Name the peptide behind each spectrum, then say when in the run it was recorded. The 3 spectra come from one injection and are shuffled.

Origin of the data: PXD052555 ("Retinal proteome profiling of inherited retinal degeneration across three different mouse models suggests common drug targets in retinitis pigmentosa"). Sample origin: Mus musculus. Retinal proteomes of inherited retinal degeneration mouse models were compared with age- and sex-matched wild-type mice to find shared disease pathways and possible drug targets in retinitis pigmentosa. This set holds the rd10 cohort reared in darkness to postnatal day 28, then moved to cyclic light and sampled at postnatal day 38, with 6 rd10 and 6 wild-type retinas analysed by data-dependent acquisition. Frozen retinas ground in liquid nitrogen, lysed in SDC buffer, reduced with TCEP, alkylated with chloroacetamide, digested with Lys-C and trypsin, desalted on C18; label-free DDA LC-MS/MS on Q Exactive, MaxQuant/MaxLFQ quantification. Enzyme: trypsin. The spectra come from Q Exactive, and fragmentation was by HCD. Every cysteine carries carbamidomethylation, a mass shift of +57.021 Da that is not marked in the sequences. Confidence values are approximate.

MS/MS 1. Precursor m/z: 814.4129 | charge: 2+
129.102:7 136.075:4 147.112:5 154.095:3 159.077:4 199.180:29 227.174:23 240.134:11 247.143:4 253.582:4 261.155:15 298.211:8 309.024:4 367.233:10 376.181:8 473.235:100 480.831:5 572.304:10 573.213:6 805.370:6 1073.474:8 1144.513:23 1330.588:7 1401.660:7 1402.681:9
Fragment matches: 147.11 = y1, 261.16 = y2, 376.18 = y3, 473.24 = y4, 572.30 = y5, 1073.47 = y10, 1144.51 = y11, 1401.66 = y14, 227.17 = b2, 298.21 = b3, 129.10 = y1-H2O, 367.23 = b4-H2O, 199.18 = a2, 159.08 = int(AS)
Ranked matches: {"LIASVADDEAAVPN(+0.98)NK": "fairly high, 95%"}
Retention time: 63.0 min

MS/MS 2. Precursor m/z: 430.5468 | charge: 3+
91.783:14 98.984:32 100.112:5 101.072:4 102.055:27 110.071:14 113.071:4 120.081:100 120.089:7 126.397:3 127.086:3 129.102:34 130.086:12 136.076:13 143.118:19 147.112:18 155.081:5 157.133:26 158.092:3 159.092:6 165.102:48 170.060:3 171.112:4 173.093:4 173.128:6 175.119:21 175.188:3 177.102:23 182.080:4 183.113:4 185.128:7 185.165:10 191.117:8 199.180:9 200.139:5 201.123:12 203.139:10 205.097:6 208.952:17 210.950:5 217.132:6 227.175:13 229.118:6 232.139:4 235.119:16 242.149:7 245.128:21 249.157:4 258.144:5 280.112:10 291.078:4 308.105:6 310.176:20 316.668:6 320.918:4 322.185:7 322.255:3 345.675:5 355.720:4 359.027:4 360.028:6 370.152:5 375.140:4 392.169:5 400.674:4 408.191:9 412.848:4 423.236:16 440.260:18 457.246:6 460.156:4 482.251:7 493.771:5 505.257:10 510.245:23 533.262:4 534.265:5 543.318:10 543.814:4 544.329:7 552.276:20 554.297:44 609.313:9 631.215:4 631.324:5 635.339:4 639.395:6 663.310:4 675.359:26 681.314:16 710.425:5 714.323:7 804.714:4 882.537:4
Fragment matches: 175.12 = y1, 322.19 = y2, 423.24 = y3, 552.28 = y4, 681.31 = y5, 235.12 = b2, 510.25 = b5, 609.31 = b6, 158.09 = y1-NH3, 534.27 = y4-H2O, 663.31 = y5-H2O, 482.25 = a5, 102.06 = Imm-E, 110.07 = Imm-H, 120.08 = Imm-F
Ranked matches: {"PHFGAVEETFR": "high, 99%"}
Retention time: 63.4 min

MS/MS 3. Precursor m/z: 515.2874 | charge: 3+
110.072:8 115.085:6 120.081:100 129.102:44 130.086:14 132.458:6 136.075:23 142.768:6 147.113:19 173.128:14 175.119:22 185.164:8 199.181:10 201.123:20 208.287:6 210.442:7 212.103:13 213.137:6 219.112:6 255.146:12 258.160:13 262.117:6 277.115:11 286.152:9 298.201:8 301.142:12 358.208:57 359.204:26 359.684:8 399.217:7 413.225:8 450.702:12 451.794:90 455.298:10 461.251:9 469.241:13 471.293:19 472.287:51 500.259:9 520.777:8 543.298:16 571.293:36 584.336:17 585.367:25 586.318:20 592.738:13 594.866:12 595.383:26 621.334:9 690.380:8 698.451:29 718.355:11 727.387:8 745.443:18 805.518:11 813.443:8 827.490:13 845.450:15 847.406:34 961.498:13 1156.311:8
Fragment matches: 147.11 = y1, 358.21 = y3, 471.29 = y4, 586.32 = y5, 813.44 = y7, 455.30 = b5, 584.34 = b6, 845.45 = b8, 129.10 = y1-H2O, 130.09 = y1-NH3, 120.08 = Imm-F
Ranked matches: {"KLGGVEFNIDLPNK": "high, 99%"}
Retention time: 90.1 min